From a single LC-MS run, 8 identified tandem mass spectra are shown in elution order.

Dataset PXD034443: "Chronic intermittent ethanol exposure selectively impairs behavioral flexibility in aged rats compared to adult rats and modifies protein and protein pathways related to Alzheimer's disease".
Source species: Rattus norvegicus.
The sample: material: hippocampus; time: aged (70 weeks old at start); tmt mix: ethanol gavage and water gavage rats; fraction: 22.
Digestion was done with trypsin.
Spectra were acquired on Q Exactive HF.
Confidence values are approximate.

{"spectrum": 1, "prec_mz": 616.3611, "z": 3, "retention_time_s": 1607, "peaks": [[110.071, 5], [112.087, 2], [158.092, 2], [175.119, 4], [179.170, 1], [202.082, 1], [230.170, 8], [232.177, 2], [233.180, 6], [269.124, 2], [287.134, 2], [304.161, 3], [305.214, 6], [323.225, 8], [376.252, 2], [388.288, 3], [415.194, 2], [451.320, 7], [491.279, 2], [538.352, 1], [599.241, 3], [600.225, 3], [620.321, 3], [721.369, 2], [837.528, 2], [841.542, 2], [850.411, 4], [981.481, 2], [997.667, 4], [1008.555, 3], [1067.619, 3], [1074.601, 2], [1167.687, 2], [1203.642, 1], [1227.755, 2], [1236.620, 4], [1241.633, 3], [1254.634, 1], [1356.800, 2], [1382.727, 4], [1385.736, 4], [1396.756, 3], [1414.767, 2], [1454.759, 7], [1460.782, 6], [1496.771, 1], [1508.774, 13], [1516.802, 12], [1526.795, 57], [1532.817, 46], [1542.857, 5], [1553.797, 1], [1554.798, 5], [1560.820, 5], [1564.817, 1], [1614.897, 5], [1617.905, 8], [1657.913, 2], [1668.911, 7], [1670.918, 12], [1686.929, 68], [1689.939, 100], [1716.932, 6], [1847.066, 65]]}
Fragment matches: 451.320 (y1 +K[+304.2071]) | 997.667 (y3 +NK[+304.2071]) | 1227.755 (y5 +TE) | 1356.800 (y6 +E) | 491.279 (b2 +[+304.2071]-GE) | 620.321 (b3 +E) | 721.369 (b4 +T) | 850.411 (b5 +E) | 1396.756 (b7 +NK[+304.2071]) | 1847.066 (p) | 305.214 (tag ion)
Proposed sequence: [+304.2071]-GEETENK[+304.2071]K[+304.2071], probability 90%

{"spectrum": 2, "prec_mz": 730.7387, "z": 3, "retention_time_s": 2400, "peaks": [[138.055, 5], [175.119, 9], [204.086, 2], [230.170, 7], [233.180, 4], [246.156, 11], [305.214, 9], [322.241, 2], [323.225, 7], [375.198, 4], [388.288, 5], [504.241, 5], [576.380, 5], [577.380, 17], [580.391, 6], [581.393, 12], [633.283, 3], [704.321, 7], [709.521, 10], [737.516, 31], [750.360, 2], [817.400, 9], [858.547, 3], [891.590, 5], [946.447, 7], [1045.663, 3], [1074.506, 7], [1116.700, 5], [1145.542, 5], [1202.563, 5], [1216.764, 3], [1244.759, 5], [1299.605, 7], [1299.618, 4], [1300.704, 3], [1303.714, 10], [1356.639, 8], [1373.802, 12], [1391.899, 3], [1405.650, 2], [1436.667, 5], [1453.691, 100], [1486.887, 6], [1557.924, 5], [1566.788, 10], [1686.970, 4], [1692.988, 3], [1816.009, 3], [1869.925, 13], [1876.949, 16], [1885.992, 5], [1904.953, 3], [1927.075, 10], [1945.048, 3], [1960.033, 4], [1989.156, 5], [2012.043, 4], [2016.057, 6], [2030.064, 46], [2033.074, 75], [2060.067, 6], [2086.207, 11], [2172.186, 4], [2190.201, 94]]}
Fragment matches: 175.119 (y1 +R) | 246.156 (y2 +A) | 375.198 (y3 +E) | 504.241 (y4 +E) | 633.283 (y5 +E) | 704.321 (y6 +A) | 817.400 (y7 +L) | 946.447 (y8 +E) | 1074.506 (y9 +Q) | 1145.542 (y10 +A) | 1202.563 (y11 +G) | 1299.618 (y12 +P) | 1356.639 (y13 +G) | 1453.691 (y14 +P) | 737.516 (b1 +[+304.2071]-K[+304.2071]) | 891.590 (b3 +PG) | 1045.663 (b5 +PG) | 1116.700 (b6 +A) | 1244.759 (b7 +Q) | 1373.802 (b8 +E) | 1486.887 (b9 +L) | 1557.924 (b10 +A) | 1686.970 (b11 +E) | 1816.009 (b12 +E) | 1945.048 (b13 +E) | 1436.667 (y14-NH3) | 709.521 (a1) | 1216.764 (a7) | 2190.201 (p) | 305.214 (tag ion)
Proposed sequence: [+304.2071]-K[+304.2071]PGPGAQELAEEEAR, probability 99%

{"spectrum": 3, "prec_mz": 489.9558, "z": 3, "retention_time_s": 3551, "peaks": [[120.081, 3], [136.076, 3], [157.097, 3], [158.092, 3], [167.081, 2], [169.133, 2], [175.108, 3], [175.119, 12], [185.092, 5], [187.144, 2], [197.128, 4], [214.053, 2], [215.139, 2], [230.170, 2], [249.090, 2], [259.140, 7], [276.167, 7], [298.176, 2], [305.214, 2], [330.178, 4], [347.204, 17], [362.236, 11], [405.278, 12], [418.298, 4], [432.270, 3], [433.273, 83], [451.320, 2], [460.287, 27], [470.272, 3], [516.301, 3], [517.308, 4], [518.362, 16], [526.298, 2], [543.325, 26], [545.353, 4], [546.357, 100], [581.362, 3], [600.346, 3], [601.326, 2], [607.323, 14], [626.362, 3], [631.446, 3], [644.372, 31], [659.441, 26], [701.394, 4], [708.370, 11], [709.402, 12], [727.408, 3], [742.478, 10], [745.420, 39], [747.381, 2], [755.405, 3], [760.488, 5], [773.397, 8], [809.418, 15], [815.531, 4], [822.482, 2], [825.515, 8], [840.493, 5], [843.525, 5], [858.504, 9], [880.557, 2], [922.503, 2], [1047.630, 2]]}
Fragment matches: 175.119 (y1 +R) | 276.167 (y2 +T) | 347.204 (y3 +A) | 460.287 (y4 +L) | 607.323 (y5 +M[+15.9949]) | 708.370 (y6 +T) | 809.418 (y7 +T) | 922.503 (y8 +L) | 362.236 (b1 +[+304.2071]-G) | 433.273 (b2 +A) | 546.357 (b3 +I) | 659.441 (b4 +L) | 760.488 (b5 +T) | 158.092 (y1-NH3) | 259.140 (y2-NH3) | 330.178 (y3-NH3) | 543.325 (y5-CH4SO) | 644.372 (y6-CH4SO) | 745.420 (y7-CH4SO) | 858.504 (y8-CH4SO) | 742.478 (b5-H2O) | 843.525 (b6-H2O) | 405.278 (a2) | 518.362 (a3) | 631.446 (a4) | 187.144 (int. LT-CO) | 197.128 (int. LT-H2O) | 215.139 (int. LT) | 249.090 (int. TM[+15.9949]) | 305.214 (tag ion)
Proposed sequence: [+304.2071]-GAILTTM[+15.9949]LATR, probability 99%

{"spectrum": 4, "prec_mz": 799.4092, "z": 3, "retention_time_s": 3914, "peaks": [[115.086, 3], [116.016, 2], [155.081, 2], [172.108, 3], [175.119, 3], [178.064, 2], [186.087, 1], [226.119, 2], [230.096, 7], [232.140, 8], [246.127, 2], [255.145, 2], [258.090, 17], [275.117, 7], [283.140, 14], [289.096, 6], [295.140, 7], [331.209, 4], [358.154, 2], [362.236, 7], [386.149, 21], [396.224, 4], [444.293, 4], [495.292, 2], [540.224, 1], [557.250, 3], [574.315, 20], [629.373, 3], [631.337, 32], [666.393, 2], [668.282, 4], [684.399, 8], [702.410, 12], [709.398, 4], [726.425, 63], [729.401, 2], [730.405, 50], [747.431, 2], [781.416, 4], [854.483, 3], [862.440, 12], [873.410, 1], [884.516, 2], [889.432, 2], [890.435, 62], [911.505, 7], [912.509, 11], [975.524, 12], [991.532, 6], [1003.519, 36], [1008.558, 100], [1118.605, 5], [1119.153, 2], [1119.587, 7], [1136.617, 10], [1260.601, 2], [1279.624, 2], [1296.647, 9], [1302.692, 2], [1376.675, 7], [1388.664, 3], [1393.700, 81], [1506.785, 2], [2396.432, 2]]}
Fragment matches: 175.119 (y1 +R) | 232.140 (y2 +G) | 331.209 (y3 +V) | 444.293 (y4 +L) | 629.373 (y6 +GQ) | 726.425 (y7 +P) | 854.483 (y8 +Q) | 911.505 (y9 +G) | 1008.558 (y10 +P) | 1136.617 (y11 +Q) | 1296.647 (y12 +C[+57.0215]) | 1393.700 (y13 +P) | 1506.785 (y14 +I) | 362.236 (b1 +[+304.2071]-G) | 574.315 (b3 +PD) | 631.337 (b4 +G) | 730.405 (b5 +V) | 890.435 (b6 +C[+57.0215]) | 1003.519 (b7 +I) | 1260.601 (b9 +PC[+57.0215]) | 1388.664 (b10 +Q) | 709.398 (y7-NH3) | 991.532 (y10-NH3) | 1119.587 (y11-NH3) | 1279.624 (y12-NH3) | 1376.675 (y13-NH3) | 702.410 (a5) | 862.440 (a6) | 975.524 (a7) | 155.081 (int. PG) | 186.087 (int. GQ) | 226.119 (int. QP) | 230.096 (int. PC[+57.0215]-CO) | 258.090 (int. PC[+57.0215]) | 283.140 (int. QPG) | 289.096 (int. C[+57.0215]Q) | 386.149 (int. PC[+57.0215]Q) | 396.224 (int. PGQL) | 495.292 (int. PGQLV) | 540.224 (int. PC[+57.0215]QPG) | 668.282 (int. PC[+57.0215]QPGQ)
Proposed sequence: [+304.2071]-GPDGVC[+57.0215]IPC[+57.0215]QPGQPGQLVGR, probability 99%

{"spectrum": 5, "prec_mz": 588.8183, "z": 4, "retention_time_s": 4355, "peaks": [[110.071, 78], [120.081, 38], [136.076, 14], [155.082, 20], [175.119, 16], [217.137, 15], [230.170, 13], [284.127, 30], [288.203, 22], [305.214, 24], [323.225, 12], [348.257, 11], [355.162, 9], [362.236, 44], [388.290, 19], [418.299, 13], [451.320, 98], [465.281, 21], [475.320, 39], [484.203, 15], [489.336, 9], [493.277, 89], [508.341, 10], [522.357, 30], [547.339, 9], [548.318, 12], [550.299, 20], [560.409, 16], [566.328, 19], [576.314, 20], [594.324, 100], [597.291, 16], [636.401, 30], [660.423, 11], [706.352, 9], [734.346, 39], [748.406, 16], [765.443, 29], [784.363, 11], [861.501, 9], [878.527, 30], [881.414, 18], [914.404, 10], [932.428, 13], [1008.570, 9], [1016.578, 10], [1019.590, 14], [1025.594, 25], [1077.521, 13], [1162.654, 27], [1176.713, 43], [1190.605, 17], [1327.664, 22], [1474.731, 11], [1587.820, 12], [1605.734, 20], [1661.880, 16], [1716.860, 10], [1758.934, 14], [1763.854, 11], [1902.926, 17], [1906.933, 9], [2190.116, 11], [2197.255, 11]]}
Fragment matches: 451.320 (y1 +K[+304.2071]) | 522.357 (y2 +A) | 636.401 (y3 +N) | 765.443 (y4 +E) | 878.527 (y5 +L) | 1025.594 (y6 +F) | 1162.654 (y7 +H) | 1661.880 (y12) | 1758.934 (y13 +P) | 362.236 (b1 +[+304.2071]-G) | 493.277 (b2 +M) | 594.324 (b3 +T) | 748.406 (b5 +PG) | 1077.521 (b8 +EAE) | 1190.605 (b9 +I) | 1327.664 (b10 +H) | 1474.731 (b11 +F) | 1587.820 (b12 +L) | 1716.860 (b13 +E) | 861.501 (y5-NH3) | 1008.570 (y6-NH3) | 576.314 (b3-H2O) | 465.281 (a2) | 566.328 (a3) | 155.082 (int. PG) | 355.162 (int. PGEA) | 484.203 (int. PGEAE) | 597.291 (int. PGEAEI) | 110.071 (Imm-H) | 120.081 (Imm-F) | 305.214 (tag ion)
Proposed sequence: [+304.2071]-GMTPGEAEIHFLENAK[+304.2071], probability 99%

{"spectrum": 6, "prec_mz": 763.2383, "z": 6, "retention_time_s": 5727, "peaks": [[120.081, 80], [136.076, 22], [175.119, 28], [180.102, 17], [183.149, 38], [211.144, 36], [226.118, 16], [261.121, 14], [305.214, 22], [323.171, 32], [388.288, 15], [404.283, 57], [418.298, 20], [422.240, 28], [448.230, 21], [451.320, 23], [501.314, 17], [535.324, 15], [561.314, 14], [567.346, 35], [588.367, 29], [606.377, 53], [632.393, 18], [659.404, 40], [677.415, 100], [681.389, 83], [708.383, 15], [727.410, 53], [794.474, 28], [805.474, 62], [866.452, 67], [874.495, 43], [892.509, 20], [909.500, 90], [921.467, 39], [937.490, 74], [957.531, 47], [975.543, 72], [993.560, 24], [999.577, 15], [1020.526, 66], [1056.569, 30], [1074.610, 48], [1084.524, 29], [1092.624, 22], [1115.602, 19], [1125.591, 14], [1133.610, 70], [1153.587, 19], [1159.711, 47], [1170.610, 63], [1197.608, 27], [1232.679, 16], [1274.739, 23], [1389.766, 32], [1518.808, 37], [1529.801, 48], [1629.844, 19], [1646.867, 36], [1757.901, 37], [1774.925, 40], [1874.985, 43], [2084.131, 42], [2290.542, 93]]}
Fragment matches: 175.119 (y1 +R) | 501.314 (y5) | 727.410 (y7 +PE) | 1159.711 (y8 +K[+304.2071]) | 1274.739 (y9 +D) | 1389.766 (y10 +D) | 1518.808 (y11 +E) | 1646.867 (y12 +Q) | 1774.925 (y13 +Q) | 2084.131 (y16 +PLV) | 404.283 (b1 +[+304.2071]-V) | 567.346 (b2 +Y) | 681.389 (b3 +N) | 794.474 (b4 +L) | 909.500 (b5 +D) | 1056.569 (b6 +F) | 1170.610 (b7 +N) | 1629.844 (y12-NH3) | 1757.901 (y13-NH3) | 1153.587 (b7-NH3) | 183.149 (int. PL-CO) | 211.144 (int. PL) | 226.118 (int. PQ) | 323.171 (int. PPQ) | 422.240 (int. PPQV) | 535.324 (int. PPQVL) | 659.404 (int. K[+304.2071]PE) | 120.081 (Imm-F) | 136.076 (Imm-Y) | 305.214 (tag ion)
Proposed sequence: [+304.2071]-VYNLDFNPPQVLGVDDITGEPLVQQEDDK[+304.2071]PEALAAR, probability 99%

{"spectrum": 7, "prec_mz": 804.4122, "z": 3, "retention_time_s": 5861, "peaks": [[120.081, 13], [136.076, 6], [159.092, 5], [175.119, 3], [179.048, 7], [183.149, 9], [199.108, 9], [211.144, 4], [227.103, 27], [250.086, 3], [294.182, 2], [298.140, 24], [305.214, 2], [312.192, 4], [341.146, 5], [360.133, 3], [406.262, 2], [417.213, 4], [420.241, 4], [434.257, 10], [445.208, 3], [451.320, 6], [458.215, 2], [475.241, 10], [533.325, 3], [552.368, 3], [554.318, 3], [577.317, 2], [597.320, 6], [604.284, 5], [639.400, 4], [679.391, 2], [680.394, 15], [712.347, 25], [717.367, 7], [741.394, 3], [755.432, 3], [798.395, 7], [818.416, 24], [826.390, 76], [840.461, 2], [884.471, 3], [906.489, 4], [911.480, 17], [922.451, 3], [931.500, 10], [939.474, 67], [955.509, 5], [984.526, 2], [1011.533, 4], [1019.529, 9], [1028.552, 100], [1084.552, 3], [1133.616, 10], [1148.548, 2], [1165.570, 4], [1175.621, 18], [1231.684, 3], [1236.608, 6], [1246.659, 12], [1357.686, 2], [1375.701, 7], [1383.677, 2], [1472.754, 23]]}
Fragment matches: 175.119 (y1 +R) | 475.241 (y4 +WGG) | 604.284 (y5 +E) | 717.367 (y6 +L) | 818.416 (y7 +T) | 931.500 (y8 +I) | 1028.552 (y9 +P) | 1175.621 (y10 +F) | 1246.659 (y11 +A) | 1375.701 (y12 +E) | 1472.754 (y13 +P) | 434.257 (b1 +[+304.2071]-E) | 597.320 (b2 +Y) | 712.347 (b3 +D) | 826.390 (b4 +N) | 939.474 (b5 +L) | 1165.570 (b7 +PE) | 1236.608 (b8 +A) | 1383.677 (b9 +F) | 458.215 (y4-NH3) | 1011.533 (y9-NH3) | 1357.686 (y12-H2O) | 922.451 (b5-NH3) | 1148.548 (b7-NH3) | 406.262 (a1) | 798.395 (a4) | 911.480 (a5) | 183.149 (int. LP-CO) | 199.108 (int. PE-CO) | 211.144 (int. LP) | 227.103 (int. PE) | 294.182 (int. PIT-H2O) | 298.140 (int. PEA) | 312.192 (int. PIT) | 445.208 (int. PEAF) | 554.318 (int. PITLE) | 120.081 (Imm-F) | 136.076 (Imm-Y) | 159.092 (Imm-W) | 305.214 (tag ion)
Proposed sequence: [+304.2071]-EYDNLPEAFPITLEWGGR, probability 99%

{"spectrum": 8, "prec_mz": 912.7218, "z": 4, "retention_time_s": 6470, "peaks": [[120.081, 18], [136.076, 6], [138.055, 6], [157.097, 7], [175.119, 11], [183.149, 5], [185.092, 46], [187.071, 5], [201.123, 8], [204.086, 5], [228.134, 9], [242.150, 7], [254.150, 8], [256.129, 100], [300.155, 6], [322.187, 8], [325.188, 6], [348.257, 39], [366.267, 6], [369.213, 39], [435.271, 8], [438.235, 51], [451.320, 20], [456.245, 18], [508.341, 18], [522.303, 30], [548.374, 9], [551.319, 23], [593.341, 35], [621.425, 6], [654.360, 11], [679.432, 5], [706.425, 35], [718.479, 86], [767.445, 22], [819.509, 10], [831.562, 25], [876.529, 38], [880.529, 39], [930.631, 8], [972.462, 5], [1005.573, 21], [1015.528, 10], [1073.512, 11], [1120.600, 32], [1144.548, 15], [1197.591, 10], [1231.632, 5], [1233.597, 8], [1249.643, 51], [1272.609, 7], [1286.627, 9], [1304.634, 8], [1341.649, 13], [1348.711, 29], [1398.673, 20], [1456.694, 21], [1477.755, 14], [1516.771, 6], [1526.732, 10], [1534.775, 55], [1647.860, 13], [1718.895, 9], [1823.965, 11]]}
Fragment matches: 175.119 (y1 +R) | 322.187 (y2 +F) | 435.271 (y3 +L) | 522.303 (y4 +S) | 593.341 (y5 +A) | 706.425 (y6 +L) | 819.509 (y7 +L) | 876.529 (y8 +G) | 1005.573 (y9 +E) | 1120.600 (y10 +D) | 1249.643 (y11 +E) | 1348.711 (y12 +V) | 1477.755 (y13 +E) | 1534.775 (y14 +G) | 1647.860 (y15 +L) | 1718.895 (y16 +A) | 185.092 (b2 +[+42.0106]-AA) | 256.129 (b3 +A) | 369.213 (b4 +L) | 456.245 (b5 +S) | 1231.632 (y11-H2O) | 1516.771 (y14-H2O) | 438.235 (b5-H2O) | 551.319 (b6-H2O) | 157.097 (a2) | 228.134 (a3) | 187.071 (int. GE) | 201.123 (int. LS) | 242.150 (int. LQ) | 300.155 (int. LGE) | 120.081 (Imm-F)
Proposed sequence: [+42.0106]-AAALSLQPSTTASATTTATAAALGEVEDEGLLASLFR, probability 99%